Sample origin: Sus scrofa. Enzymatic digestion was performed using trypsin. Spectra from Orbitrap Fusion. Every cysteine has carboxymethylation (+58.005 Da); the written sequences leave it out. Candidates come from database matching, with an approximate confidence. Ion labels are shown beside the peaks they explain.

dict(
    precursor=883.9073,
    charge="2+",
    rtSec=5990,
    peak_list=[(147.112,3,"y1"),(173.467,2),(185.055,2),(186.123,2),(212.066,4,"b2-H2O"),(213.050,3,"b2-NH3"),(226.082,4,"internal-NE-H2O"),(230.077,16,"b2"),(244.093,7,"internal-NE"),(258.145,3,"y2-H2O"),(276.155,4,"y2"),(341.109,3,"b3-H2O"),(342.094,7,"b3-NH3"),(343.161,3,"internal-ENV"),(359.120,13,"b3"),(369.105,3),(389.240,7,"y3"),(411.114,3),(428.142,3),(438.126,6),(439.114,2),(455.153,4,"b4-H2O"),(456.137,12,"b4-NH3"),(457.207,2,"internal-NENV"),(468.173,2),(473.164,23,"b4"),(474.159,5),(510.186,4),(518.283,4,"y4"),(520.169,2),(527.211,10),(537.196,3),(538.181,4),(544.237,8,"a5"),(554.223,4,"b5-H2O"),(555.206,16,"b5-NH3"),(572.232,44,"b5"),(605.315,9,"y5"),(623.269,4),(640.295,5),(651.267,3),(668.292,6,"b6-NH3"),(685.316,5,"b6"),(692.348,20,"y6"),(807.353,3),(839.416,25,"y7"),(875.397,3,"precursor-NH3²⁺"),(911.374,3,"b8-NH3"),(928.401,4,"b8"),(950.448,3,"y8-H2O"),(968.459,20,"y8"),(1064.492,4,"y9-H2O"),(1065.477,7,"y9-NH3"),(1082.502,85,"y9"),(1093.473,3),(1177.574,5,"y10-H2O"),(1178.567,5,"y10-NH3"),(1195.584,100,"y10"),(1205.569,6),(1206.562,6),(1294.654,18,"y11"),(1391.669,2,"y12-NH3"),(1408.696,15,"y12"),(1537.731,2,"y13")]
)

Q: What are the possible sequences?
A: DNENVINEFSSELEK, confident

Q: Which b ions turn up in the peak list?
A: b2, b3, b4, b5, b6 and b8.

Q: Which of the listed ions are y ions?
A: y1, y2, y3, y4, y5, y6, y7, y8, y9, y10, y11, y12 and y13.

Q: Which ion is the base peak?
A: The ion y10 gives the peak at m/z 1195.584; it corresponds to the last 10 residues (INEFSSELEK), charge 1+.

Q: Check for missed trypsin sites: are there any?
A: Zero.